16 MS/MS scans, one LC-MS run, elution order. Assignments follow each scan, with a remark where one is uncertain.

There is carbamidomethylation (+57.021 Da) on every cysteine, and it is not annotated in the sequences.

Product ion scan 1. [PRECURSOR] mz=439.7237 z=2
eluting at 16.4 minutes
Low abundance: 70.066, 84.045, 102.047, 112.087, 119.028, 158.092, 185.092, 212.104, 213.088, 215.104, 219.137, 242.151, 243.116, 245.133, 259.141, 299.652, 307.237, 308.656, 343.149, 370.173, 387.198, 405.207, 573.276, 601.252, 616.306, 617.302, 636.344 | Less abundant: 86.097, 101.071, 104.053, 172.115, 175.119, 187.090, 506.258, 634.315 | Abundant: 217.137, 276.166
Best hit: MIQTETR
ID confidence: 99%
Precursor mass error: +0.1 ppm
Peak annotations:
| m/z | ion |
|---|---|
| 217.137 | a2+ |
| 276.166 | y2+ |
| 634.315 | y5+ |
| 104.053 | imm(M) |
| 506.258 | y4+ |
| 86.097 | imm(L/I) |
| 101.071 | imm(Q) |
| 175.119 | y1+ |
| 405.207 | y3+ |
| 308.656 | y5-H2O++ |
| 84.045 | imm(E-H2O) |
| 245.133 | b2+ |
| 259.141 | y2-NH3+ |
| 158.092 | y1-NH3+ |
| 616.306 | y5-H2O+ |
| 387.198 | y3-H2O+ |
| 242.151 | internal IQ |
| 112.087 | imm(R-NH3) |

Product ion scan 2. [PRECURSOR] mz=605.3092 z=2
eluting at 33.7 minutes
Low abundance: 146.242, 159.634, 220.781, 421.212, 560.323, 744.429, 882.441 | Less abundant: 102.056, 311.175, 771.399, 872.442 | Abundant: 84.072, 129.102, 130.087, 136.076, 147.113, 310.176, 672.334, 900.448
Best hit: ELRGSEVEYK
ID confidence: 90%
Precursor mass error: +0.1 ppm
Peak annotations:
| m/z | ion |
|---|---|
| 310.176 | y2+ |
| 147.113 | y1+ |
| 136.076 | imm(Y) |
| 129.102 | y1-H2O+ |
| 900.448 | b8+ |
| 672.334 | b6+ |
| 130.087 | y1-NH3+ |
| 771.399 | b7+ |
| 872.442 | a8+ |
| 102.056 | a1+ |
| 421.212 | y3-H2O+ |

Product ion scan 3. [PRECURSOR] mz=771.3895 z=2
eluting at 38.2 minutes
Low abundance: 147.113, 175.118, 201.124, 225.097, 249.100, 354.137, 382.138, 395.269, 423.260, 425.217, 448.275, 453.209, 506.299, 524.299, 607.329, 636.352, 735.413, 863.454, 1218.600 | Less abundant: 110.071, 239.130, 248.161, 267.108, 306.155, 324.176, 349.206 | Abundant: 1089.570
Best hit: VSHEPEQVYQVAR
ID confidence: 90%
Precursor mass error: +0.7 ppm
Peak annotations:
| m/z | ion |
|---|---|
| 1089.570 | y9+ |
| 110.071 | imm(H) |
| 306.155 | b3-H2O+ |
| 267.108 | internal HE |
| 1218.600 | y10+ |
| 453.209 | b4+ |
| 249.100 | internal HE-H2O |
| 425.217 | a4+ |
| 225.097 | internal SH |
| 175.118 | y1+ |
| 636.352 | y5+ |
| 735.413 | y6+ |

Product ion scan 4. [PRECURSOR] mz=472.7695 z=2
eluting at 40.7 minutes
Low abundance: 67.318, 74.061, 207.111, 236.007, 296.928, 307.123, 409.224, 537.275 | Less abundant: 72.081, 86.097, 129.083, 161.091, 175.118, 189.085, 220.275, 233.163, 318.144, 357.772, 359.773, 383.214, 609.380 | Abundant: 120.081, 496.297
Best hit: TSFIIAHR
ID confidence: 99%
Precursor mass error: +0.5 ppm
Peak annotations:
| m/z | ion |
|---|---|
| 120.081 | imm(F) |
| 496.297 | y4+ |
| 175.118 | y1+ |
| 86.097 | imm(L/I) |
| 383.214 | y3+ |
| 609.380 | y5+ |
| 161.091 | a2+ |
| 189.085 | b2+ |
| 318.144 | b3-H2O+ |
| 74.061 | a1+ |

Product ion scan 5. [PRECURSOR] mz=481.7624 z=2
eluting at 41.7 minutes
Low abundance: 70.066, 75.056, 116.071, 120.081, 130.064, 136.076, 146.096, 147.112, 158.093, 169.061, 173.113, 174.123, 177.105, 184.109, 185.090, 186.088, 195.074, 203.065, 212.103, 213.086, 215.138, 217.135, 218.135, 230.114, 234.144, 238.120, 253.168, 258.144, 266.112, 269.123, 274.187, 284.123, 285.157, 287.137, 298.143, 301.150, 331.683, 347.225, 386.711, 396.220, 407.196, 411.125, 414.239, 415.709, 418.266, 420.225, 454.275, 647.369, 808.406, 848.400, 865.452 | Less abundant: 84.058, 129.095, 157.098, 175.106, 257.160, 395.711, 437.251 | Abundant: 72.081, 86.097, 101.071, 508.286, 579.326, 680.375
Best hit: DSLTQAISK
ID confidence: 90%
Precursor mass error: +2.3 ppm
Peak annotations:
| m/z | ion |
|---|---|
| 86.097 | imm(L/I) |
| 101.071 | imm(Q) |
| 234.144 | y2+ |
| 647.369 | y6+ |
| 147.112 | y1+ |
| 418.266 | y4+ |
| 347.225 | y3+ |
| 203.065 | b2+ |

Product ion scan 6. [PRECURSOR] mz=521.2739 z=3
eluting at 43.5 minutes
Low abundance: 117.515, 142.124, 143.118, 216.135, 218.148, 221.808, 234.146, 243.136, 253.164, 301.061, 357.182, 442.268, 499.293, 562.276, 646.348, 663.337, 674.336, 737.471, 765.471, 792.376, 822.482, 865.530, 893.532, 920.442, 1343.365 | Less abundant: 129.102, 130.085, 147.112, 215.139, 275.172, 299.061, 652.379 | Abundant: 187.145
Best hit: TIIENAKETAEQSK
ID confidence: 90%
Precursor mass error: +0.2 ppm
Peak annotations:
| m/z | ion |
|---|---|
| 187.145 | a2+ |
| 129.102 | y1-H2O+ |
| 147.112 | y1+ |
| 130.085 | y1-NH3+ |
| 215.139 | b2+ |
| 792.376 | y7+ |
| 234.146 | y2+ |
| 663.337 | y6+ |
| 562.276 | y5+ |
| 216.135 | y2-H2O+ |
| 674.336 | y12++ |

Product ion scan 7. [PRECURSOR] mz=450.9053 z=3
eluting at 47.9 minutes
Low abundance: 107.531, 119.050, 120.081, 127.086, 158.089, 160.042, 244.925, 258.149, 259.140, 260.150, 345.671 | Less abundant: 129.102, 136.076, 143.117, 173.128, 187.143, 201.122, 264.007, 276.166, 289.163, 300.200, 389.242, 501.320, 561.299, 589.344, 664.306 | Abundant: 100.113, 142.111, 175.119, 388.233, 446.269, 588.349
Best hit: GDKEAYVSLVNR
ID confidence: 99%
Precursor mass error: +0.1 ppm
Peak annotations:
| m/z | ion |
|---|---|
| 588.349 | y5+ |
| 388.233 | y3+ |
| 175.119 | y1+ |
| 136.076 | imm(Y) |
| 501.320 | y4+ |
| 289.163 | y2+ |
| 664.306 | b6+ |

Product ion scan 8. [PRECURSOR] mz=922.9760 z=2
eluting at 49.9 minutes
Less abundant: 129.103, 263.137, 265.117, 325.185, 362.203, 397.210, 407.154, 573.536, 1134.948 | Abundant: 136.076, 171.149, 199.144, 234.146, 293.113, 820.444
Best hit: VVYEYQDKPVQVYSK
ID confidence: 90%
Precursor mass error: +1.0 ppm
Peak annotations:
| m/z | ion |
|---|---|
| 136.076 | imm(Y) |
| 171.149 | a2+ |
| 199.144 | b2+ |
| 293.113 | internal YE |
| 820.444 | y7+ |
| 234.146 | y2+ |
| 397.210 | y3+ |
| 265.117 | internal YE-CO |
| 407.154 | internal YQD |
| 362.203 | b3+ |
| 263.137 | internal VY |
| 129.103 | y1-H2O+ |
| 325.185 | internal PVQ |

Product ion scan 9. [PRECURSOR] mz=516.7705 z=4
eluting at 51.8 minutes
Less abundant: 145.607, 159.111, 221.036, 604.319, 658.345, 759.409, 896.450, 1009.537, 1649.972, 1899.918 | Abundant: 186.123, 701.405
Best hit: IIESGTPDEIIHTPKEER
ID confidence: 60%
Close rivals: something else - 40%
Peak annotations:
| m/z | ion |
|---|---|
| 759.409 | y6+ |
| 896.450 | y7+ |
| 1009.537 | y8+ |
| 658.345 | y5+ |

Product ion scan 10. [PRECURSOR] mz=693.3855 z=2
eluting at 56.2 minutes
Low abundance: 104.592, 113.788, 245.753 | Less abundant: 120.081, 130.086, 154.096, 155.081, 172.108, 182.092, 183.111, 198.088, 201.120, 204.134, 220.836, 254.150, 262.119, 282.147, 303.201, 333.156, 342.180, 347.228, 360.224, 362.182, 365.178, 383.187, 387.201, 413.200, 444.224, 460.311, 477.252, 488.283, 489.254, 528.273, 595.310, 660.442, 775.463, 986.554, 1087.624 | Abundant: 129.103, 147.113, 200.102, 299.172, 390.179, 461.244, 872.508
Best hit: QAVTNPDTVISIK
ID confidence: 99%
Precursor mass error: +0.2 ppm
Peak annotations:
| m/z | ion |
|---|---|
| 872.508 | y8+ |
| 299.172 | b3+ |
| 147.113 | y1+ |
| 129.103 | y1-H2O+ |
| 200.102 | b2+ |
| 172.108 | a2+ |
| 182.092 | b2-H2O+ |
| 347.228 | y3+ |
| 460.311 | y4+ |
| 383.187 | b4-NH3+ |
| 130.086 | y1-NH3+ |
| 986.554 | y9+ |
| 413.200 | internal PDTV |
| 282.147 | b3-NH3+ |
| 775.463 | y7+ |

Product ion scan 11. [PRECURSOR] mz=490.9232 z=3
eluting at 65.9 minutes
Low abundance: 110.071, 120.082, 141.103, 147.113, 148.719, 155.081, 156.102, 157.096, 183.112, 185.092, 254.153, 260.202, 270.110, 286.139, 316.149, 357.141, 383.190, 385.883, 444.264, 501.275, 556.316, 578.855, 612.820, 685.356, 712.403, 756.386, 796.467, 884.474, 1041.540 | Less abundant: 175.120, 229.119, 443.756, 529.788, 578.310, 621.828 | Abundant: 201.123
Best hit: DISPGDLAEELRR
ID confidence: 99%
Precursor mass error: +0.2 ppm
Peak annotations:
| m/z | ion |
|---|---|
| 201.123 | a2+ |
| 621.828 | y11++ |
| 578.310 | y10++ |
| 529.788 | y9++ |
| 443.756 | y7++ |
| 175.120 | y1+ |
| 229.119 | b2+ |
| 157.096 | internal SP-CO |
| 270.110 | internal PGD |
| 185.092 | internal SP |
| 1041.540 | y9-NH3+ |
| 316.149 | b3+ |
| 685.356 | y5-NH3+ |
| 501.275 | y8++ |
| 155.081 | internal PG |
| 612.820 | y11-H2O++ |
| 556.316 | y4-NH3+ |
| 286.139 | internal GDL |
| 357.141 | internal SPGD |

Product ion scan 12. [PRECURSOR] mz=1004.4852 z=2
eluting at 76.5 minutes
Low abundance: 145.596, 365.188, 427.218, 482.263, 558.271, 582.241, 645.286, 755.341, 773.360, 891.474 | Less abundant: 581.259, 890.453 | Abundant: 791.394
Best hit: LTMNDSDEVLVPLSEMSK
ID confidence: 60%
Close rivals: something else - 40%
Peak annotations:
| m/z | ion |
|---|---|
| 791.394 | y7+ |
| 581.259 | y5+ |
| 890.453 | y8+ |
| 427.218 | internal PLSE |
| 365.188 | y3+ |

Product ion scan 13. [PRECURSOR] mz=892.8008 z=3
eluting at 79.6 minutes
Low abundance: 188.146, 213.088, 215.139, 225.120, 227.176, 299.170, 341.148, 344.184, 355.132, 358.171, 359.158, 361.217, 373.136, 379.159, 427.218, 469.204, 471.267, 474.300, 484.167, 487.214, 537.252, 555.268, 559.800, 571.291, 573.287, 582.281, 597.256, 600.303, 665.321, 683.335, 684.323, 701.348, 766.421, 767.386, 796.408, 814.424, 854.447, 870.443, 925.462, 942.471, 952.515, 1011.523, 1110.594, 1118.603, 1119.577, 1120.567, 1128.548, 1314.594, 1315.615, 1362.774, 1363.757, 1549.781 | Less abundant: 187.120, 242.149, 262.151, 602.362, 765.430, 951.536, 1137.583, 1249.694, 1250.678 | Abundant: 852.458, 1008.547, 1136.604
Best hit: TIETQQLQGEGEILQGVSYQIVSR
ID confidence: 99%
Precursor mass error: +1.5 ppm
Peak annotations:
| m/z | ion |
|---|---|
| 1008.547 | y9+ |
| 852.458 | y7+ |
| 1136.604 | y10+ |
| 1249.694 | y11+ |
| 765.430 | y6+ |
| 951.536 | y8+ |
| 602.362 | y5+ |
| 262.151 | y2+ |
| 242.149 | internal QL |
| 474.300 | y4+ |
| 215.139 | b2+ |
| 361.217 | y3+ |
| 1119.577 | y10-NH3+ |
| 796.408 | b7-H2O+ |
| 701.348 | b6+ |
| 766.421 | y14-NH3++ |
| 683.335 | b6-H2O+ |
| 814.424 | b7+ |
| 344.184 | b3+ |
| 1314.594 | b12+ |
| 299.170 | internal LQG |
| 427.218 | b4-H2O+ |
| 555.268 | b5-H2O+ |
| 359.158 | internal ETQ |
| 573.287 | b5+ |
| 684.323 | b6-NH3+ |
| 358.171 | internal TQQ |
| 925.462 | b8-NH3+ |
| 1118.603 | y10-H2O+ |
| 1362.774 | y12+ |
| 341.148 | internal ETQ-H2O |
| 379.159 | internal SYQ |
| 487.214 | internal ETQQ |
| 373.136 | internal GEGE |
| 942.471 | b8+ |
| 1128.548 | b10+ |
| 227.176 | internal IL |
| 559.800 | y10-H2O++ |

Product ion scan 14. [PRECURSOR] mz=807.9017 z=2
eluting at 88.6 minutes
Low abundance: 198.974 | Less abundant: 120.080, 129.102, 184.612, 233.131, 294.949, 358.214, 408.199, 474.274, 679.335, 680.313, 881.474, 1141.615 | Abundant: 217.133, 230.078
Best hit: DNPFPYFFLNVNK
ID confidence: 90%
Precursor mass error: +0.6 ppm
Peak annotations:
| m/z | ion |
|---|---|
| 230.078 | b2+ |
| 1141.615 | y9+ |
| 881.474 | y7+ |
| 120.080 | imm(F) |
| 474.274 | y4+ |
| 129.102 | y1-H2O+ |

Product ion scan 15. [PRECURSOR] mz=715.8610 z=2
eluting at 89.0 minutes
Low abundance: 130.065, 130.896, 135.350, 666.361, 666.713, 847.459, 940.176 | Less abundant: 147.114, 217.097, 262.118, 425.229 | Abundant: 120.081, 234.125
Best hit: NFFGAEVLQFMK
ID confidence: 90%
Precursor mass error: +0.7 ppm
Peak annotations:
| m/z | ion |
|---|---|
| 120.081 | imm(F) |
| 234.125 | a2+ |
| 425.229 | y3+ |
| 262.118 | b2+ |
| 147.114 | y1+ |
| 666.361 | y5+ |

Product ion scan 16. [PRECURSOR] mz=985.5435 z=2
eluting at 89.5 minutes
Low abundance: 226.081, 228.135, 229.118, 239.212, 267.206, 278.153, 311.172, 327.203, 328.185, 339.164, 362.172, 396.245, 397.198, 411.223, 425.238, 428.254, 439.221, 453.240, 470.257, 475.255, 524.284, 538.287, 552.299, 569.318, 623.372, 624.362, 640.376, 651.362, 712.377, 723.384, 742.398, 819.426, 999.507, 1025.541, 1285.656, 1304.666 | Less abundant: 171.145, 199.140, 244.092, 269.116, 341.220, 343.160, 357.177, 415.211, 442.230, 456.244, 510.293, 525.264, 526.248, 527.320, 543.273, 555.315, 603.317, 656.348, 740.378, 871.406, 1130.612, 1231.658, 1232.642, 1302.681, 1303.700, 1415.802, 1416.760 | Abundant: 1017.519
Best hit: VVENLLATLPTYLQHMK
ID confidence: 99%
Precursor mass error: +0.9 ppm
Peak annotations:
| m/z | ion |
|---|---|
| 1017.519 | y8+ |
| 1302.681 | y11+ |
| 415.211 | y3+ |
| 1231.658 | y10+ |
| 199.140 | b2+ |
| 555.315 | b5+ |
| 357.177 | internal ENL |
| 456.244 | internal VENL |
| 244.092 | internal EN |
| 343.160 | internal VEN |
| 1130.612 | y9+ |
| 442.230 | b4+ |
| 543.273 | y4+ |
| 740.378 | internal PTYLQH |
| 656.348 | y5+ |
| 526.248 | y4-NH3+ |
| 603.317 | internal PTYLQ |
| 527.320 | a5+ |
| 341.220 | internal NLL |
| 525.264 | y4-H2O+ |
| 339.164 | internal ENL-H2O |
| 819.426 | y6+ |
| 228.135 | internal NL |
| 538.287 | b5-NH3+ |
| 328.185 | b3+ |
| 226.081 | internal EN-H2O |
| 229.118 | internal VE |
| 475.255 | internal LPTY |
| 278.153 | y2+ |
| 651.362 | b6-NH3+ |
| 999.507 | y8-H2O+ |
| 470.257 | internal ENLL |
| 1285.656 | y11-NH3+ |
| 362.172 | internal PTY |

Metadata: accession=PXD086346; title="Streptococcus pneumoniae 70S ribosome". The sample analysed here came from Streptococcus pneumoniae TIGR4. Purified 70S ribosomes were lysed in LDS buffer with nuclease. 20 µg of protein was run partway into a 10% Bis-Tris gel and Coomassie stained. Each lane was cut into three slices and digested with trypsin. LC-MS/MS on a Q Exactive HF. Protease: trypsin. These spectra were measured on Q Exactive HF.